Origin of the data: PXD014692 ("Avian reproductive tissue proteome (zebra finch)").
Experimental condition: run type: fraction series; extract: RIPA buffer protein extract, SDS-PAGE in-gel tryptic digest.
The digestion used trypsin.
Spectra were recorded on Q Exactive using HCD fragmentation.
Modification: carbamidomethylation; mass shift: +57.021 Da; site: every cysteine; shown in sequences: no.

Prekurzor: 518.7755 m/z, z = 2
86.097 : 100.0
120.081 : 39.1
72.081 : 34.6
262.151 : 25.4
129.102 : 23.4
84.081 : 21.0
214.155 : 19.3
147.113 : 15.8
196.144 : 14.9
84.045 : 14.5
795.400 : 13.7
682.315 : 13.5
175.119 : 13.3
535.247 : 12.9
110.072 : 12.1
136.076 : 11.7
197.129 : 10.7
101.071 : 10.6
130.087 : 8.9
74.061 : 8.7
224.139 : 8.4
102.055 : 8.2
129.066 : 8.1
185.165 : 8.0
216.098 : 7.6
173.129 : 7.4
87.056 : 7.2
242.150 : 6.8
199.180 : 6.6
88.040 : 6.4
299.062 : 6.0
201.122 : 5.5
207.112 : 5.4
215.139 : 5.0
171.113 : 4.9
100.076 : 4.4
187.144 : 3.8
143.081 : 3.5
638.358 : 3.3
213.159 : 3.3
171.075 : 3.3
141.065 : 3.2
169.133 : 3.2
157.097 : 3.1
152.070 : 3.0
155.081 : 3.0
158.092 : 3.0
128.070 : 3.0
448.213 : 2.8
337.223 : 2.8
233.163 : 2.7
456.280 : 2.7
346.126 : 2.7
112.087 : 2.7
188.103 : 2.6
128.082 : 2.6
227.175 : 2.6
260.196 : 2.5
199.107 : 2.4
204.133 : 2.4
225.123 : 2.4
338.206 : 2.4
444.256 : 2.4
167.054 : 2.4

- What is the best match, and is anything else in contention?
  QILFSADSR
Conf.: 0.99

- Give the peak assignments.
  immonium Q-17 84.045, immonium L/I 86.097, immonium D 88.040, a1 101.071, immonium R-17 112.087, immonium F 120.081, y1-17 158.092, y1 175.119, IL-28 internal 199.180, a2 214.155, y4-17^2 216.098, b2-18 224.139, b2-17 225.123, IL internal 227.175, b2 242.150, y2 262.151, b3-18 337.223, b3-17 338.206, y4 448.213, y5 535.247, y6 682.315, y7 795.400

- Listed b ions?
  b2.